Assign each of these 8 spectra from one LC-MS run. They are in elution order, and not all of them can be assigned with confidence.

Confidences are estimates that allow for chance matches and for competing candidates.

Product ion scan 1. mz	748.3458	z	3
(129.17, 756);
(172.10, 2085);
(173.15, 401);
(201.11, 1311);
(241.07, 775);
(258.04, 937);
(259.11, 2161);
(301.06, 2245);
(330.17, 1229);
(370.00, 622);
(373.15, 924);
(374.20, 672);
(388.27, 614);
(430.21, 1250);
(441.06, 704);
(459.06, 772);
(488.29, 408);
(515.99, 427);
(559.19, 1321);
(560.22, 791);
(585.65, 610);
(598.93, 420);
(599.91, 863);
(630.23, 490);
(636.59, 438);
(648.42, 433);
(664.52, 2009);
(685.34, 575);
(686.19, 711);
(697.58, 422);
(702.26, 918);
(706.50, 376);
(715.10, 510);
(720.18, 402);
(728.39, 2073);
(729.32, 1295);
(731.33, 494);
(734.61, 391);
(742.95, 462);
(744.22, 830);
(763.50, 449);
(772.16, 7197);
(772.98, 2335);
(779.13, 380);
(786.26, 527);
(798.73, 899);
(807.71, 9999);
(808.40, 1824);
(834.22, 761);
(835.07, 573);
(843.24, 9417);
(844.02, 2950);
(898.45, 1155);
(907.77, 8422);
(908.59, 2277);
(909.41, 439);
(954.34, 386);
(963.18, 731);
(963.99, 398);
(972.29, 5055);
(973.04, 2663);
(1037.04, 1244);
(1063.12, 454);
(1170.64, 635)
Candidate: [Carbamyl]-GAEEEAASERPGGEETEARPK
P(correct): 85%
Other candidates: something unlisted (prob. 15%)
Intensity explained: 53% | Cleavages seen: 6 of 20 | Source protein: ATP-dependent Clp protease ATP-binding subunit ClpA (clpA, A0A1S1P5W2) | Residues whose order the peaks leave open: G1-A2, A7-S8, E9-K21
Assignments: {"y1-H2O": 129.17, "b2": 172.10, "b3": 301.06, "b4": 430.21, "b5": 559.19, "b6": 630.23, "y13++": 728.39, "y14++ or b15++": 772.16, "y15++": 807.71, "y16++": 843.24, "y17-H2O++": 898.45, "y17++": 907.77, "y18++": 972.29}

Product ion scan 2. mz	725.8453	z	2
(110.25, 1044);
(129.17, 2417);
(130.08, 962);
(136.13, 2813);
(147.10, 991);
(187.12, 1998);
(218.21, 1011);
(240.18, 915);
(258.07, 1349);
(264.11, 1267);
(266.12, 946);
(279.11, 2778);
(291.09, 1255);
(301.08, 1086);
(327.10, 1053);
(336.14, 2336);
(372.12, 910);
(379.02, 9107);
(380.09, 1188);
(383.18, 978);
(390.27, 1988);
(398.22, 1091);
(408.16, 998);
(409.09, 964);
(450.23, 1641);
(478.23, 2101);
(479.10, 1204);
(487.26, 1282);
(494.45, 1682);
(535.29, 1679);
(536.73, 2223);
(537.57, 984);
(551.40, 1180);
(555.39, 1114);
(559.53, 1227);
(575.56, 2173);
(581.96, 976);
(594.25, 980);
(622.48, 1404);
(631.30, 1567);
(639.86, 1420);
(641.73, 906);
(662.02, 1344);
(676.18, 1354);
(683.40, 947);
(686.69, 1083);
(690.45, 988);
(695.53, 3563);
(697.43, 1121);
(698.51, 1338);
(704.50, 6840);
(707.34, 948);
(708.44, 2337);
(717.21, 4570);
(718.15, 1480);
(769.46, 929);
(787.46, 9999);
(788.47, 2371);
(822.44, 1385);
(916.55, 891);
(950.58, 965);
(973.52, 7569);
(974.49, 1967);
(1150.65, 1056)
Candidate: [Carbamyl]-GYDVGEPDGKVGSK
P(correct): 85%
Other candidates: something unlisted (prob. 15%)
Intensity explained: 47% | Cleavages seen: 9 of 13 | Residues whose order the peaks leave open: G1-Y2, D8-K10, G12-S13
Assignments: {"y1-H2O": 129.17, "Imm-Y": 136.13, "y1": 147.10, "b2": 264.11, "y3": 291.09, "b3": 379.02, "b3 M+1": 380.09, "y4": 390.27, "a4": 450.23, "b4": 478.23, "y10++": 487.26, "b5": 535.29, "y7": 690.45, "precursor-H2O++": 717.21, "y8-H2O": 769.46, "y8": 787.46, "y8 M+1": 788.47, "y9": 916.55, "y10": 973.52, "y10 M+1": 974.49}

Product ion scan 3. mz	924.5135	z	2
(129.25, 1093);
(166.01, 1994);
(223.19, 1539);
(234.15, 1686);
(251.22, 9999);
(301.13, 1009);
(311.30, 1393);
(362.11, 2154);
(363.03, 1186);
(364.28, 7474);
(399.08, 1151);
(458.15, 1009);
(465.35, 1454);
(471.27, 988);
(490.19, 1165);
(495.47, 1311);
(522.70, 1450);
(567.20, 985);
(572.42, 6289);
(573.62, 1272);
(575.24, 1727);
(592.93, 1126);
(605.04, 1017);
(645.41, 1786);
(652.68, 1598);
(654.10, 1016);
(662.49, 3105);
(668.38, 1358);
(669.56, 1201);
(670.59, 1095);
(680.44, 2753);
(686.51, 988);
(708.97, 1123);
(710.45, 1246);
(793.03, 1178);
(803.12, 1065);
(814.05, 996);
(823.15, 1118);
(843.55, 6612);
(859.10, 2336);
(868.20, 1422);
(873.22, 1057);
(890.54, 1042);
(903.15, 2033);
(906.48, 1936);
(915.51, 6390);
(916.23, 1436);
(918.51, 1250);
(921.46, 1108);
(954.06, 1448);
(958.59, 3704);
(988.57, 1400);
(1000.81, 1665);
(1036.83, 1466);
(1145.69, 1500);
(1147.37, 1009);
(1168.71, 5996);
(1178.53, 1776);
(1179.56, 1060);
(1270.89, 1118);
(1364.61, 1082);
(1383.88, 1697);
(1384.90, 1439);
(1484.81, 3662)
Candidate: IHITGGTPLN[Deamidated]GTIPISGAK
P(correct): 98%
Intensity explained: 55% | Cleavages seen: 9 of 18 | Source protein: UDP-N-acetylglucosamine 1-carboxyvinyltransferase (murA, A9W480) | Residues whose order the peaks leave open: G5-T7, P8-L9, G11-I13, P14-I15, S16-K19
Assignments: {"a2": 223.19, "b2": 251.22, "y4": 362.11, "b3": 364.28, "b4": 465.35, "y6": 572.42, "b7-H2O": 662.49, "y7-NH3": 668.38, "b7": 680.44, "y9": 843.55, "y18++": 868.20, "b9": 890.54, "precursor-H2O++": 915.51, "y10": 958.59, "b10-NH3": 988.57, "b12-H2O": 1145.69, "y12": 1168.71, "y15": 1383.88, "y15 M+1": 1384.90, "y16": 1484.81}

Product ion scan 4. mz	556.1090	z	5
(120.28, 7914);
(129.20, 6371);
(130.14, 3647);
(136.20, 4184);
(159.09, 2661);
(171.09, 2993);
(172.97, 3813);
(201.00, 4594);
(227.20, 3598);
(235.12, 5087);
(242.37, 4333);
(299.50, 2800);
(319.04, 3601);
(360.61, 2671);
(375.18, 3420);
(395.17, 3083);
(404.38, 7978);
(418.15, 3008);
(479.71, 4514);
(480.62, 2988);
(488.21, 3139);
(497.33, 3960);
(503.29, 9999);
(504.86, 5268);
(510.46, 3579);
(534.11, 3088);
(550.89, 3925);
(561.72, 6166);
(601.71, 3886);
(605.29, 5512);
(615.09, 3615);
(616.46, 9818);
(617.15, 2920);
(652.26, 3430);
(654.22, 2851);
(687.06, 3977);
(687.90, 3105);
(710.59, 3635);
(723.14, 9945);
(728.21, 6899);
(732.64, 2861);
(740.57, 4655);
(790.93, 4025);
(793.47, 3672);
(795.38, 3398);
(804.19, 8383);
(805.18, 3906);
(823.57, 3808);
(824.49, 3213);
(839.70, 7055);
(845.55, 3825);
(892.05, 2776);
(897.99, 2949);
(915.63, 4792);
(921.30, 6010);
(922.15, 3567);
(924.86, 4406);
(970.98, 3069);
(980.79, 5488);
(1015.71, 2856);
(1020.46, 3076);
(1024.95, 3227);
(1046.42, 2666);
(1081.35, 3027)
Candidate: none found

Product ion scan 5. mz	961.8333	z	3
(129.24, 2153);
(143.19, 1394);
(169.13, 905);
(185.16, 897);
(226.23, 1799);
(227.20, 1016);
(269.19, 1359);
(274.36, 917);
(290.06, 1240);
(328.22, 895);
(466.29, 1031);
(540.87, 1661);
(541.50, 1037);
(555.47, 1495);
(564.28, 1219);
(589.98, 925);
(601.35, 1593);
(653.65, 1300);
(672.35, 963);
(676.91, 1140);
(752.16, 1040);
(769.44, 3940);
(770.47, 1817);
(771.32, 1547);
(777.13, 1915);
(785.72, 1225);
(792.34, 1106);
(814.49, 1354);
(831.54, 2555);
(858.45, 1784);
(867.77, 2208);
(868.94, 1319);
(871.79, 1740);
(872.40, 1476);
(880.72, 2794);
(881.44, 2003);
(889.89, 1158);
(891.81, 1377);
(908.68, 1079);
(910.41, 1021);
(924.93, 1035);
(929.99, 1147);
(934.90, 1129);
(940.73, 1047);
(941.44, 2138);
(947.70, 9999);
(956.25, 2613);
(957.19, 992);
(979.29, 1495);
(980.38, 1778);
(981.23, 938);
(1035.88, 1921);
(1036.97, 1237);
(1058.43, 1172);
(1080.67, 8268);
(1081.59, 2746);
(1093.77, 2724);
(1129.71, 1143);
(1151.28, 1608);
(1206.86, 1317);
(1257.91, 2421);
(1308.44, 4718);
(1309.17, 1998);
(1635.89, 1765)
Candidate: [Carbamyl]-PKTTLDDLALHPDDEVPTLPAAVQQR
P(correct): 25%
Other candidates: something unlisted (prob. 75%)
Assignments: {"b2": 269.19, "y10++": 540.87, "y5": 601.35, "y6": 672.35, "y7": 769.44, "y7 M+1": 770.47, "b22+++": 785.72, "b7": 814.49, "b8-NH3": 910.41, "precursor-H2O+++": 956.25, "y18++": 979.29, "y19++": 1035.88, "b19++": 1058.43, "y10": 1080.67, "y10 M+1": 1081.59, "y23++": 1257.91, "y24++": 1308.44, "y15": 1635.89}

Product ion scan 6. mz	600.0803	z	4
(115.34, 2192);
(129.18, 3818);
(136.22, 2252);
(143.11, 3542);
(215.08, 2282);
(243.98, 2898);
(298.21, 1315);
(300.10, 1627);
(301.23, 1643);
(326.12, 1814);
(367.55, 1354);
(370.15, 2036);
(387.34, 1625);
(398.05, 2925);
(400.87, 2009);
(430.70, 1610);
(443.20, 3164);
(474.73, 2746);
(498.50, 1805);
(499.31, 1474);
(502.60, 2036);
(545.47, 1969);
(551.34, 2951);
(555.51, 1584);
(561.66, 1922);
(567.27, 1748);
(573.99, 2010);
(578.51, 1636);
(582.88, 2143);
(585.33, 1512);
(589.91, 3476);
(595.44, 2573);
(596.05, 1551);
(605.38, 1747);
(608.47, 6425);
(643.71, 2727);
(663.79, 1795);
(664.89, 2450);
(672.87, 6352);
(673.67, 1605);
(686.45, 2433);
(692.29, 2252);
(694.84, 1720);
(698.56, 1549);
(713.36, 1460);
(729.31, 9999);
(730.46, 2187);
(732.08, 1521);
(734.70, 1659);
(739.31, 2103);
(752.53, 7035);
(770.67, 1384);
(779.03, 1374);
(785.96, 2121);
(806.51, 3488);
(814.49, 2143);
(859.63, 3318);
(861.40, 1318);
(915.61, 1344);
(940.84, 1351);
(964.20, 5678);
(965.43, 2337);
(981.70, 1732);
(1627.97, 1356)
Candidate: [Carbamyl]-VAEKPSDAVIEDIKASLRDVAK
P(correct): 70%
Other candidates: VAEK[Carbamyl]PSDAVIEDIKASLRDVAK (prob. 10%); something unlisted (prob. 20%)
The fragments leave the site open.
Assignments (top candidate): {"y1-H2O": 129.18, "b1": 143.11, "y3-NH3": 300.10, "y12-H2O+++ or a4": 443.20, "b5-NH3 or y10++": 551.34, "b11-H2O++": 582.88, "y11++": 608.47, "y12++": 672.87, "y13++": 729.31, "y21+++": 752.53, "y14++": 779.03, "y15++": 814.49, "y8": 859.63, "y17++": 915.61, "y18++": 964.20, "y15": 1627.97}

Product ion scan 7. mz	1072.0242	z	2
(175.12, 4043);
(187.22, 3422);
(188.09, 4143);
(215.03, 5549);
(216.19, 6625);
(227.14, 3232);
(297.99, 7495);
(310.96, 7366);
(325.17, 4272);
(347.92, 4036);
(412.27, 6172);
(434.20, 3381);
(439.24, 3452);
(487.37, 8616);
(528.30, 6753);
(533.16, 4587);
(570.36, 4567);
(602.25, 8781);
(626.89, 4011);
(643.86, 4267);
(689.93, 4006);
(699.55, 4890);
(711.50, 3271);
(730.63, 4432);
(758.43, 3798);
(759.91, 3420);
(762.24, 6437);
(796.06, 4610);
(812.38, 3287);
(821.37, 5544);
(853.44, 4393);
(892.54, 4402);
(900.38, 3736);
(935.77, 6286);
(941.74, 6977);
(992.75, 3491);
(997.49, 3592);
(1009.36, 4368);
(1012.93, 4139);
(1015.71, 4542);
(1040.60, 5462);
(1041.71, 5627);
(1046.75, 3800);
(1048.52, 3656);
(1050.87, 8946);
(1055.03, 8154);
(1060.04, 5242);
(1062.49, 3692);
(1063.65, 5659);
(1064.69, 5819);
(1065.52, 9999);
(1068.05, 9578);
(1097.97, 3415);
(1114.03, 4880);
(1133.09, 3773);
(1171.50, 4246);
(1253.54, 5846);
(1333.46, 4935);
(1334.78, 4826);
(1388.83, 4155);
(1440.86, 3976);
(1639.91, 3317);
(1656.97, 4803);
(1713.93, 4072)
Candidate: [Carbamyl]-ATITTGDGTEIFYKDWGPK
P(correct): 35%
Other candidates: something unlisted (prob. 65%)
Assignments: {"a2": 188.09, "b2": 216.19, "b4-H2O": 412.27, "y4": 487.37, "b6-H2O": 570.36, "y5": 602.25, "y6": 730.63, "y8": 1040.60, "y12": 1440.86, "b15": 1656.97, "y15": 1713.93}

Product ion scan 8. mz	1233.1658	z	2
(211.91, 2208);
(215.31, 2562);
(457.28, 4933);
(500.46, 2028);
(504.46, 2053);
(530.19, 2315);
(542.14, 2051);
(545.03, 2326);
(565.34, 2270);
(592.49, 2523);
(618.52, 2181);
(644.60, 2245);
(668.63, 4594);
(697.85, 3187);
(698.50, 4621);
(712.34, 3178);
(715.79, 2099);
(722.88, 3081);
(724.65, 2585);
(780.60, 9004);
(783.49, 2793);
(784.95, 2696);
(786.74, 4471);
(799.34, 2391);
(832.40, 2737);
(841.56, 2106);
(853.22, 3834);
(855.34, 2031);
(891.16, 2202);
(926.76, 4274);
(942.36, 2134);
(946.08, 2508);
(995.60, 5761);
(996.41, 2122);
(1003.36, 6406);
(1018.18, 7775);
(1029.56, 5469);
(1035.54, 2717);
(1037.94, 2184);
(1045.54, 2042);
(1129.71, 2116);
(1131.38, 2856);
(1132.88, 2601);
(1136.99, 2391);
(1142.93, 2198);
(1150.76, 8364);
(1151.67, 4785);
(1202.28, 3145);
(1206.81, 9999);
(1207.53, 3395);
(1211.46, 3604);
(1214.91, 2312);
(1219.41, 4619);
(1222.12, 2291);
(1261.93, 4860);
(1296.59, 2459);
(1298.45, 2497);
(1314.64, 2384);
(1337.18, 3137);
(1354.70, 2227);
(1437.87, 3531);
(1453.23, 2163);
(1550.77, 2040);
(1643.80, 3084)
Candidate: GGPASGVFLQITADPSADLPIPGRK picked at isotope +1
P(correct): 85%
Other candidates: something unlisted (prob. 15%)
Intensity explained: 21% | Cleavages seen: 6 of 24 | Source protein: Transaldolase (tal, A0AAX3WE21) | Residues whose order the peaks leave open: G1-L9, T12-D14, P15-D18, L19-I21, P22-K25
Assignments: {"y4": 457.28, "y7": 780.60, "b9": 786.74, "y10-H2O": 1035.54, "y11-H2O": 1132.88, "y11": 1150.76, "y11 M+1": 1151.67, "b14": 1314.64, "y14": 1437.87, "y15": 1550.77}

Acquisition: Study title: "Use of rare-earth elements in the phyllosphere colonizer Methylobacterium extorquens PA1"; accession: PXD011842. Sample species: Methylorubrum extorquens PA1. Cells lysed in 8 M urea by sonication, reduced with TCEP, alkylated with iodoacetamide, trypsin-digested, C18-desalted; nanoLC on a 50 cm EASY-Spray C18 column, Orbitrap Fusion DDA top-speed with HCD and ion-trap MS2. Sample details: strain: PA1; material: bacterial cells. For digestion, trypsin was used. The measurements used Orbitrap Fusion as the mass spectrometer and HCD for fragmentation. MS2 resolution: low (0.5 m/z tolerance).